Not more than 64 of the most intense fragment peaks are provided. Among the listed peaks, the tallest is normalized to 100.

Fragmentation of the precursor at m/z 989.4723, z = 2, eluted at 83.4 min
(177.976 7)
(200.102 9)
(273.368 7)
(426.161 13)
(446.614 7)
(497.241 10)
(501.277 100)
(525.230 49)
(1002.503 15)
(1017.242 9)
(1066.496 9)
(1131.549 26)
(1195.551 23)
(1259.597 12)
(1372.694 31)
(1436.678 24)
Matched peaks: 501.277 -> y4, 1066.496 -> y9, 1195.551 -> y10, 1436.678 -> y12, 200.102 -> b2, 1002.503 -> y9-CH4SO, 1259.597 -> y11-CH4SO, 426.161 -> b4-NH3, 525.230 -> b5-NH3
Ranking:
  QAENVLQESAM[+15.9949]M[+15.9949]IPQTR - 0.90
Mods: oxidation on M11 and oxidation on M12 | Molecular formula: C80H136N24O30S2 | Intensity explained: 73% | Bond coverage: 5 of 16 | Protein match: Tubulin-specific chaperone A (CHLRE_16g670800v5, A8ISI4) | Protein positions: 54-70 | Precursor neutral mass: 1976.930 Da | Order not fixed by the main ion series: Q1-A2, E3-V5, L6-Q7, S9-I13, P14-R17

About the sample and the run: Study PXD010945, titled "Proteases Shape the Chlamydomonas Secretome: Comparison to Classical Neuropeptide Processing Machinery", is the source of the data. This one is from Chlamydomonas reinhardtii. Conditions of this sample: material: soluble secretome of mating gametes; extract: SDS-PAGE gel slice, tryptic digest. The sample was digested using trypsin. Measurements were performed with Orbitrap Fusion as the instrument.